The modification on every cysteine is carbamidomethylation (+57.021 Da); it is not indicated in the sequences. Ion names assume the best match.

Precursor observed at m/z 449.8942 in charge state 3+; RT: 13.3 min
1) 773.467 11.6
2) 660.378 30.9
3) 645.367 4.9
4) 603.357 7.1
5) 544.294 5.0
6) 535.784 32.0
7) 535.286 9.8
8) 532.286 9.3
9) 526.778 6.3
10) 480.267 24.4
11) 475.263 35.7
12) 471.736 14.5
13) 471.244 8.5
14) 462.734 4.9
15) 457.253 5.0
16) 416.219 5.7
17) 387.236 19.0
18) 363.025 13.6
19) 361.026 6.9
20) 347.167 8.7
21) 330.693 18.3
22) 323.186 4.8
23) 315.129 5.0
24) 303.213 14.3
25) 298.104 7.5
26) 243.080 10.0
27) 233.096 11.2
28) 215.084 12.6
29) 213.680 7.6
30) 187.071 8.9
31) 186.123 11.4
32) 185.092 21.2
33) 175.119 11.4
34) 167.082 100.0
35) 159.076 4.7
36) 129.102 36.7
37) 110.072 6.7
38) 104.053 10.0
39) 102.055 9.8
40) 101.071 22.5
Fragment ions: 303.213: y2, 475.263: y4, 603.357: y5, 660.378: y6, 330.693: y6++, 773.467: y7, 387.236: y7++, 480.267: y9++, 544.294: y10++, 129.102: y1-H2O, 457.253: y4-H2O, 535.286: y10-H2O++, 535.784: y10-NH3++, 243.080: b2-H2O, 102.055: a1, 233.096: a2, 159.076: internal-GE-CO, 186.123: internal-GK, 187.071: internal-GE, 315.129: internal-QGE, 101.071: immonium Q, 104.053: immonium M
Peptide call: EMQGELGKGDRK
Probability: 0.99
Modified residues: none | Elemental formula: C54H94N18O20S | Calculated mass: 1346.6612 Da | Precursor mass error: -0.4 ppm | Explained intensity: 57% | Precursor neutral mass: 1346.661 Da | Residues whose order the peaks leave open: E1-M2, G4-E5, G9-D10, R11-K12

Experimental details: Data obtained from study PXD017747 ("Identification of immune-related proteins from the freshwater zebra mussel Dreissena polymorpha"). In terms of species, the sample is from Dreissena polymorpha. Protease used: trypsin. The peptides were measured on Q Exactive HF.